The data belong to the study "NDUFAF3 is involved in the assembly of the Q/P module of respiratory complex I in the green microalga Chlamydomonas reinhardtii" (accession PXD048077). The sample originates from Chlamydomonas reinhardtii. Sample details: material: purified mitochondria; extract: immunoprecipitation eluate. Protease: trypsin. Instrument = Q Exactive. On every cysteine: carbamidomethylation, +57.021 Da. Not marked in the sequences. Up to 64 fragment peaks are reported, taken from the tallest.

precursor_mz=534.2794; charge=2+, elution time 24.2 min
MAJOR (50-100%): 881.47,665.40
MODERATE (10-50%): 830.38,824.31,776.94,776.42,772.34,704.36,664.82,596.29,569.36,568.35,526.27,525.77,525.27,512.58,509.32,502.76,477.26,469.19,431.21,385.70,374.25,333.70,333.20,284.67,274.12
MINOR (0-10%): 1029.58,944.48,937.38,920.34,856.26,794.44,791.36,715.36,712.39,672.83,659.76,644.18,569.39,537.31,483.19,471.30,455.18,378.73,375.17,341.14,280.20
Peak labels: y4 (374.25) | y5 (471.30) | y6 (568.35) | y6²⁺ (284.67) | y7 (665.40) | y7²⁺ (333.20) | y8 (794.44) | y9 (881.47) | b2 (274.12) | y8-H2O (776.42) | a3 (375.17) | parent-H2O²⁺ (525.27) | parent-NH3²⁺ (525.77)
Proposed peptides:
  WSEPPPIGGK (99%)
Theoretical neutral mass: 1066.5447 Da
Precursor error: -0.5 ppm
Intensity explained: 44%
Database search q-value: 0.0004
Protein: RanBP2-type domain-containing protein (CHLRE_01g034380v5, A0A2K3E711)
Position in protein: 701-710
Protein's organism: Chlamydomonas reinhardtii
Measured neutral mass: 1066.544 Da